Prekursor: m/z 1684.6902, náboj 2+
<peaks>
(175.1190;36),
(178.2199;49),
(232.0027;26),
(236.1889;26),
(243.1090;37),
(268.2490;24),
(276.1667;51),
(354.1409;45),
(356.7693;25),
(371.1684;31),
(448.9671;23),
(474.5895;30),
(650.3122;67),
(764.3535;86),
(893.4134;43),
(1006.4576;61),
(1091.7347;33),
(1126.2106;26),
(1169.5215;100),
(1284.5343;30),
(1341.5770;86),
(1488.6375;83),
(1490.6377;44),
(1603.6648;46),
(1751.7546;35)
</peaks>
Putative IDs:
1. AQNGAFSMGYDPTDYFDFGDYNQNGSTETR, probability 90%
Modifications: none
Matched intensity: 64%
Cleavages seen: 10 of 29
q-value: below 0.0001
Protein: Candidate alpha amylase Glycoside hydrolase family 13 (Fjoh_1948, A5FII4)
Organism: Flavobacterium johnsoniae
Peak labels: 175.1190: y1; 243.1090: int QN; 276.1667: y2; 354.1409: b4-NH3; 371.1684: b4; 650.3122: y6; 764.3535: y7; 1006.4576: y9; 1169.5215: y10; 1341.5770: y12; 1488.6375: y13; 1603.6648: y14

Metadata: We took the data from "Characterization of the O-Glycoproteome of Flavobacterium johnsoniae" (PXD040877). The sample derives from Flavobacterium johnsoniae UW101. Sample conditions: strain: UW101; extract: SDS-PAGE gel bands, trypsin digest. Cleaved with trypsin. Spectra from Orbitrap Fusion Lumos.